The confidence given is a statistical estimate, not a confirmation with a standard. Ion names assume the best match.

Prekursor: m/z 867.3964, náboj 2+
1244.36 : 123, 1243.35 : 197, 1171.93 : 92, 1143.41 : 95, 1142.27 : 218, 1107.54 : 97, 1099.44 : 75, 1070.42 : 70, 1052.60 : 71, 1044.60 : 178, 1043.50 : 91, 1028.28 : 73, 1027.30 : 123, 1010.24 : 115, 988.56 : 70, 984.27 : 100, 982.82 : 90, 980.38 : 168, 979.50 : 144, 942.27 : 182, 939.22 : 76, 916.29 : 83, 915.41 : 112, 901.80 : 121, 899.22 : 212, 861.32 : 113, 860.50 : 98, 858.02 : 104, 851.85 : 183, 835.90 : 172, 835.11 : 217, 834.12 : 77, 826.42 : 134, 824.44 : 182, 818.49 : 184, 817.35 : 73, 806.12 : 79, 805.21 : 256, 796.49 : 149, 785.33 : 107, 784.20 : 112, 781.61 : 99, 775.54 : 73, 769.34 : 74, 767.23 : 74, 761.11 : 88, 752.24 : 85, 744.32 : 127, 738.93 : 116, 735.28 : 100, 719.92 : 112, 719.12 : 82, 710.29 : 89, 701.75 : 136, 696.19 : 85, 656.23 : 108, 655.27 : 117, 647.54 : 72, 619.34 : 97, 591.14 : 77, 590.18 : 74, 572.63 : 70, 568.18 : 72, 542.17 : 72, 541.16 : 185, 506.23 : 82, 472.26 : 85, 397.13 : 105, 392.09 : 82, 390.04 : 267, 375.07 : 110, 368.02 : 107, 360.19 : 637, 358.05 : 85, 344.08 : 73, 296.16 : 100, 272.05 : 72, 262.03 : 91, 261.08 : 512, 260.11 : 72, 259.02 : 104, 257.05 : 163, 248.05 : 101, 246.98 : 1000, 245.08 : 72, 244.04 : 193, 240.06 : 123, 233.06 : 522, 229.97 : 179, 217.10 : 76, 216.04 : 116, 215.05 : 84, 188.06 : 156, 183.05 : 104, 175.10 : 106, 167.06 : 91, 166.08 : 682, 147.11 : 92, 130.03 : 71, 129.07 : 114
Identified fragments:
m/z 397.13: y3 +HIK
m/z 541.16: y5 +GS
m/z 784.20: y7 +QD
m/z 899.22: y8 +D
m/z 1027.30: y9 +Q
m/z 1142.27: y10 +D
m/z 1243.35: y11 +T
m/z 744.32: y13^2+ +IM
m/z 246.98: b2 +VM(ox)
m/z 360.19: b3 +I
m/z 835.11: b7
m/z 767.23: y7-NH3
m/z 1010.24: y9-NH3
m/z 542.17: y5 isotope
m/z 1028.28: y9 isotope
m/z 1143.41: y10 isotope
m/z 1244.36: y11 isotope
Likeliest peptide: VM(ox)IMTDQDQDGSHIK 99%
Chemical formula: C70H116N20O27S2
Error: +1.3 ppm
Intensity explained: 26%
Bond coverage: 9 of 14
Protein match: DNA topoisomerase 2 (Top2, P15348)
Precursor neutral mass: 1732.778 Da
Residues whose order the peaks leave open: V1-M2, Q9-D10, G11-S12, H13-K15

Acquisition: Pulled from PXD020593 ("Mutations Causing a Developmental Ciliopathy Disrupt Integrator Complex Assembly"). Species in the dataset: Drosophila melanogaster and Homo sapiens. Experimental condition: strain: S2. For digestion, trypsin was used. Tandem mass spectra were obtained on Orbitrap Fusion. The fragment scans are low resolution (about ±0.5 m/z).